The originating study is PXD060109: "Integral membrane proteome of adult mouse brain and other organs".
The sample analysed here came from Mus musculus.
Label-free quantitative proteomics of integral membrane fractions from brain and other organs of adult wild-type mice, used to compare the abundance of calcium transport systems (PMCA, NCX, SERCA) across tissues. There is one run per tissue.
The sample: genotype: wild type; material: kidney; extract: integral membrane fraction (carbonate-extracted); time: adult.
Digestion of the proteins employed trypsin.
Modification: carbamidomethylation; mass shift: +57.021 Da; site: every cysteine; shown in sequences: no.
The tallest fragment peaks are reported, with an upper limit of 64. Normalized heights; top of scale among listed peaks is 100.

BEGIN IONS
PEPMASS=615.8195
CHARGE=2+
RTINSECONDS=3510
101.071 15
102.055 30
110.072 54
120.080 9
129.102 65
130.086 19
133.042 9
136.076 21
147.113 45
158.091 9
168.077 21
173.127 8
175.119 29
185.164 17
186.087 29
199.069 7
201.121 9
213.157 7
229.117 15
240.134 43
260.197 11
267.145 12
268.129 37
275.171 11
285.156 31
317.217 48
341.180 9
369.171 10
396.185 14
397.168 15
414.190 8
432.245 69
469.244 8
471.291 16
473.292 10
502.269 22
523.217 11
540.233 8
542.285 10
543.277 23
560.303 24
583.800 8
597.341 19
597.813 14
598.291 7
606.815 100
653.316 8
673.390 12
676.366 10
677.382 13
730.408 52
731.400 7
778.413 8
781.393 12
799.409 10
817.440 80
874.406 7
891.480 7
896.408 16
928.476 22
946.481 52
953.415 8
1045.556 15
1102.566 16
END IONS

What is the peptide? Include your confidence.
QGVESGLQN(deam)GLK (prob. 99%)

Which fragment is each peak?
606.82 = parent-H2O²⁺ | 817.44 = y8 | 432.25 = y4 | 129.10 = y1-H2O | 730.41 = y7 | 946.48 = y9 | 317.22 = y3 | 147.11 = y1 | 268.13 = b3-NH3 | 285.16 = b3 | 102.06 = E immonium | 186.09 = b2 | 560.30 = y5 | 543.28 = y5-NH3 | 928.48 = y9-H2O | 168.08 = b2-H2O | 130.09 = y1-NH3 | 896.41 = b9-H2O | 1102.57 = y11 | 229.12 = int(VE) | 397.17 = b4-NH3 | 1045.56 = y10 | 101.07 = a1 | 396.19 = b4-H2O | 673.39 = y6 | 267.15 = b3-H2O | 260.20 = y2 | 158.09 = a2

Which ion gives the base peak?
The ion at m/z 606.815 is parent-H2O²⁺, corresponding to the whole peptide after loss of water.

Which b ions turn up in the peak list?
b2 and b3.

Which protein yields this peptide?
Sodium-coupled monocarboxylate transporter 2 (Slc5a12, Q49B93), residues 580 to 591.